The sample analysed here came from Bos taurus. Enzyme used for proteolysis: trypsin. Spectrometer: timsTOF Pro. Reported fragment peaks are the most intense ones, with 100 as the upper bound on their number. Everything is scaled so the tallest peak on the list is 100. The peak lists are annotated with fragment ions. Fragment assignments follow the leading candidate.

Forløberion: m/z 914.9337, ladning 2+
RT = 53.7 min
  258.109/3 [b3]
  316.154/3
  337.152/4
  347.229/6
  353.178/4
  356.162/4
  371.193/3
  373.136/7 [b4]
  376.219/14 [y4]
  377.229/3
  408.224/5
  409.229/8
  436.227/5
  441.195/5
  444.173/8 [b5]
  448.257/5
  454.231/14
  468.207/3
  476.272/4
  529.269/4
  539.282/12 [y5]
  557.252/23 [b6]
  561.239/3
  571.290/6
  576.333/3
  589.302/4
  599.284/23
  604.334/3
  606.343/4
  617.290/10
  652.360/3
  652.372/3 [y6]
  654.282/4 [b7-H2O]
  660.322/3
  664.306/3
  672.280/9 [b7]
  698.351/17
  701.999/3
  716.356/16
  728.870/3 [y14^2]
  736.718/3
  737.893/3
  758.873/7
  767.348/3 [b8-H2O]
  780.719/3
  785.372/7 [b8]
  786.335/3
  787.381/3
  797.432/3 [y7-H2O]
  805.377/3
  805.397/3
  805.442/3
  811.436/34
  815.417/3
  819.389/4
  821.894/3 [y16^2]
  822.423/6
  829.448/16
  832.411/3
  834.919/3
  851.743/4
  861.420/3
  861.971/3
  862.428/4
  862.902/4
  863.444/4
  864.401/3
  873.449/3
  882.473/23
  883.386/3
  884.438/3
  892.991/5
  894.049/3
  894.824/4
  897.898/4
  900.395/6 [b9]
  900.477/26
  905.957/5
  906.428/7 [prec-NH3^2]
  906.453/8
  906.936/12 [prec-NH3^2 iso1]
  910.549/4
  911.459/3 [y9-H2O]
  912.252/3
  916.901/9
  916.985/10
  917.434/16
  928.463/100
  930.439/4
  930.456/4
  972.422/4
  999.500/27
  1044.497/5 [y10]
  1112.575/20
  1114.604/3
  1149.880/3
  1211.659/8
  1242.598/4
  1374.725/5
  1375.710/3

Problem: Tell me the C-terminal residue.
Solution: Lysine [K].

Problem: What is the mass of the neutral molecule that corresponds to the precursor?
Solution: 1827.853 Da, the result of (m/z minus 1.00728) times 2.

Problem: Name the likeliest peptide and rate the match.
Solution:
1) GEADALN[Deamidated]LDGGYIYTAGK	99%

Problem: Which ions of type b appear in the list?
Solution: b3, b4, b5, b6, b7, b8 and b9.